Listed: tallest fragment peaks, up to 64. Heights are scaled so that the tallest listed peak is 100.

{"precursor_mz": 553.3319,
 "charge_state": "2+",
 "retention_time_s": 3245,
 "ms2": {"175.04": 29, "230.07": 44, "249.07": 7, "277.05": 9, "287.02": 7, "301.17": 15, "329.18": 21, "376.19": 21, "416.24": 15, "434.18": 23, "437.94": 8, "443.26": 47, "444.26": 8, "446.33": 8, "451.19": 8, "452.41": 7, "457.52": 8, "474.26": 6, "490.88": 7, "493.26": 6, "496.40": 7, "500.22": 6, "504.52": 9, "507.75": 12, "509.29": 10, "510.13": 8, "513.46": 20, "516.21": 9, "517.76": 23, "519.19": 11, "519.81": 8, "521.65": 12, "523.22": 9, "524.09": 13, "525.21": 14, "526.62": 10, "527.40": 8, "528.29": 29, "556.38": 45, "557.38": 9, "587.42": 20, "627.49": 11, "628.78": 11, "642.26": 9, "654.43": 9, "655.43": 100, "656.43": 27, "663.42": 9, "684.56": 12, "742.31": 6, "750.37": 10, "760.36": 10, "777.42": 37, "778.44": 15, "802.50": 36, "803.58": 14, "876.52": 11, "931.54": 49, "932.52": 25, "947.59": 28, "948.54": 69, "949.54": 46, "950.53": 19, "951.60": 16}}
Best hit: [TMT6plex]-VNIVFER (firm)
PTMs: a TMT 6/10/11-plex tag on the N-terminus
Formula: C48[13C]4H85N12[15N]O13
Calculated mass: 1104.6494 Da
Explained intensity: 48%
Cleavages seen: 6 of 6
From protein: Plastid lipid-associated protein/fibrillin conserved domain-containing protein (PECAL_1P33890, A0A8J2SAY8)
Order not fixed by the main ion series: none
Peaks accounted for:
175.04 → y1+
287.02 → y2-NH3+
301.17 → a1+
329.18 → b1+
434.18 → y3-NH3+
443.26 → b2+
444.26 → b2+ M+1
451.19 → y3+
528.29 → a3+
556.38 → b3+
557.38 → b3+ M+1
655.43 → b4+
656.43 → b4+ M+1
663.42 → y5+
760.36 → y6-NH3+
777.42 → y6+
778.44 → y6+ M+1
802.50 → b5+
803.58 → b5+ M+1
931.54 → b6+
932.52 → b6+ M+1

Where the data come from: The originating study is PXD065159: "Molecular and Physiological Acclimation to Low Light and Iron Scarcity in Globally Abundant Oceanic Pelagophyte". The origin of the sample is Pelagomonas calceolata. Sample conditions: strain: CCMP1756; material: cells; medium: Aquil synthetic seawater; mixed conditions: iron replete, deplete and resupply at high and low light, day and night, plus pooled reference; fraction: 4. Proteolysis: trypsin. Instrument = LTQ Orbitrap Velos; fragmentation = CID. Fragments were measured at unit resolution, so match them within 0.5 m/z.